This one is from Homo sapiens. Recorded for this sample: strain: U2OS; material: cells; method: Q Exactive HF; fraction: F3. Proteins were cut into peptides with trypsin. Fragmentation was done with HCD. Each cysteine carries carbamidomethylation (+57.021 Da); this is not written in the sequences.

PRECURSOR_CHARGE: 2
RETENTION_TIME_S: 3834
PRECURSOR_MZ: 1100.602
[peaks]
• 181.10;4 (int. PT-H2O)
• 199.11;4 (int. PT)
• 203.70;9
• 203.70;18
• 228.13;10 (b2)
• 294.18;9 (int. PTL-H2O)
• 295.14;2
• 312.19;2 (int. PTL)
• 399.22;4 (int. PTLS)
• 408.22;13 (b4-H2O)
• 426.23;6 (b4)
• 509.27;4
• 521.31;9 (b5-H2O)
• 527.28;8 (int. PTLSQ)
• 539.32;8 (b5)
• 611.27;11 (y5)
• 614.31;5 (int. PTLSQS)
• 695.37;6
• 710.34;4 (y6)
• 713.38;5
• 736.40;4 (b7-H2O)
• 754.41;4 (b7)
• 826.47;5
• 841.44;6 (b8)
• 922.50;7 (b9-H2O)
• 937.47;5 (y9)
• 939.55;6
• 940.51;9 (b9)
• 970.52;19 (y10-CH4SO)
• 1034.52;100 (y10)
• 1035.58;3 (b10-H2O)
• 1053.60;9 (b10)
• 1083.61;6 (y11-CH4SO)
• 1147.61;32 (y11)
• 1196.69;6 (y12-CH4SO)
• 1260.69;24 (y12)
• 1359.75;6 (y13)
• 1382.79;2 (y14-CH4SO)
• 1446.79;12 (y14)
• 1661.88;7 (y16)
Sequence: LNPTLSQSVILPGGLVSM(ox)ETK (0.99)
Modified residues: oxidation on M18
Calculated monoisotopic mass: 2199.1821 Da
Protein match: Transcription factor 20 (TCF20, Q9UGU0)
Location: 900-920
Protein's organism: Homo sapiens
Precursor neutral mass: 2199.189 Da
Stretches of unproven order: L1-N2, P3-T4, S6-Q7, G13-L15, S17-K21